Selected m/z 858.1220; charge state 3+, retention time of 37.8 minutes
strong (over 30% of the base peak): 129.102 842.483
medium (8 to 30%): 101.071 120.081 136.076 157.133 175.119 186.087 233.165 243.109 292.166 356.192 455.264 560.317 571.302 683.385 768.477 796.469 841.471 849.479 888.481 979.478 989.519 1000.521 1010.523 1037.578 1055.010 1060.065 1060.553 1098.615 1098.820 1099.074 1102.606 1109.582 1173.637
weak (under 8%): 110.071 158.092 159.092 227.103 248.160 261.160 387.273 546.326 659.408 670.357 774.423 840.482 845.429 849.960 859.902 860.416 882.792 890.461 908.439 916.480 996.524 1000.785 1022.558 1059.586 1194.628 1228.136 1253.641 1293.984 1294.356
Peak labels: imm(Q) (101.071); a2 (158.092); b2 (186.087); b3 (243.109); b4 (356.192); b5 (455.264); b19-18^2 (888.481); y8 (908.439); y9 (979.478); b21-18^2 (989.519)
Match: NAGIVVAKTPAQMGAALAEAMKNKGM [possible, 60%]; another sequence or form [possible, 40%]
Precursor neutral mass: 2571.344 Da

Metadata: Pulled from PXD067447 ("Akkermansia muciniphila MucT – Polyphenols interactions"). The specimen is from Akkermansia muciniphila ATCC BAA-835. Sample conditions: strain: MucT (ATCC BAA-835); material: cells; medium: basal medium; treatment: vehicle control; time: 21 h. Proteolytic enzyme: trypsin. Setup: Orbitrap Exploris 480, HCD.